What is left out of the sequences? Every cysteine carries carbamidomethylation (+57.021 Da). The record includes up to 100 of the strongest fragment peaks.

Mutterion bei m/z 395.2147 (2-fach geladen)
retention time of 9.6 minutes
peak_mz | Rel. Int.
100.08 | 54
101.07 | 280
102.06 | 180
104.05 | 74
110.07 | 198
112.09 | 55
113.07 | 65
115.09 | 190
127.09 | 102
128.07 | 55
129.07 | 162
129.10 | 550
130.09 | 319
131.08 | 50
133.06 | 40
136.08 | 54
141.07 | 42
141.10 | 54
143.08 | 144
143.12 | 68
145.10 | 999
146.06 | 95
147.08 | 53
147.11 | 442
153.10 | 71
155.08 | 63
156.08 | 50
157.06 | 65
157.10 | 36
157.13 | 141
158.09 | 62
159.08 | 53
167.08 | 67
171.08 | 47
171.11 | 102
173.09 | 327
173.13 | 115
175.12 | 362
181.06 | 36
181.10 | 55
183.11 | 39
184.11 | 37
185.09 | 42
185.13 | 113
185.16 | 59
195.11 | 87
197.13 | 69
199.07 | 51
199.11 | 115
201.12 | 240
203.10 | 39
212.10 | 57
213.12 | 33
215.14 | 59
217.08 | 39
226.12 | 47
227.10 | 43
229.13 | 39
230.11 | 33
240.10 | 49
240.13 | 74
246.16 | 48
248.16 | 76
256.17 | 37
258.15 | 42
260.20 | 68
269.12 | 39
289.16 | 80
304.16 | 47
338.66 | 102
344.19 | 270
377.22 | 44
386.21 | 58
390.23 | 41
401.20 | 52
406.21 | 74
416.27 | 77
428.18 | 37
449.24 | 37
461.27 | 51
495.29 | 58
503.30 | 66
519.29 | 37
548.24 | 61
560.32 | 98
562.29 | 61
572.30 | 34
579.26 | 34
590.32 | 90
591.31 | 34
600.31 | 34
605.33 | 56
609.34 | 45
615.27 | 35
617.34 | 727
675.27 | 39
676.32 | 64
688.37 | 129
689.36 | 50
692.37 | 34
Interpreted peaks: [(175.12, "y1"), (246.16, "y2"), (416.27, "y4"), (503.30, "y5"), (560.32, "y6"), (617.34, "y7"), (688.37, "y8"), (173.09, "b2"), (230.11, "b3"), (158.09, "y1-17"), (229.13, "y2-17"), (600.31, "y7-17"), (155.08, "b2-18"), (212.10, "b3-18"), (269.12, "b4-18"), (145.10, "a2"), (240.13, "internal SGL-18"), (258.15, "internal SGL"), (112.09, "Imm-R-17")]
Candidate sequences:
* TAGGSGLAR 99%
Chemical formula: C31H56N12O12
Error: +1.0 ppm
Bonds covered: 7 of 8
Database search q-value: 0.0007
Source protein: E3 ubiquitin-protein ligase TRIP12 (TRIP12, Q14669)
Protein positions: 1067-1075
Protein's organism: Homo sapiens
Stretches of unproven order: G6-L7

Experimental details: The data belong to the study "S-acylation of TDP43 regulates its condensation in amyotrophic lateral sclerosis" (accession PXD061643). The sample was obtained from Homo sapiens. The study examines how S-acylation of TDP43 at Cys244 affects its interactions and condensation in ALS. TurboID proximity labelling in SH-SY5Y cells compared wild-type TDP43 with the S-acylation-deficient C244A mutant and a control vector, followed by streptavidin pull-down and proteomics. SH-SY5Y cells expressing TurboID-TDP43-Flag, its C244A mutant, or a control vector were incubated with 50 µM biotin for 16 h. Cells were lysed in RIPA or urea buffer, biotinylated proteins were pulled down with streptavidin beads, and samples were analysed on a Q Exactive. Recorded for this sample: strain: SH-SY5Y; material: cells; genotype: TurboID-TDP43 wild type; extract: streptavidin pull-down. Digested with trypsin. Mass spectrometer: Q Exactive. Fragmentation method: HCD.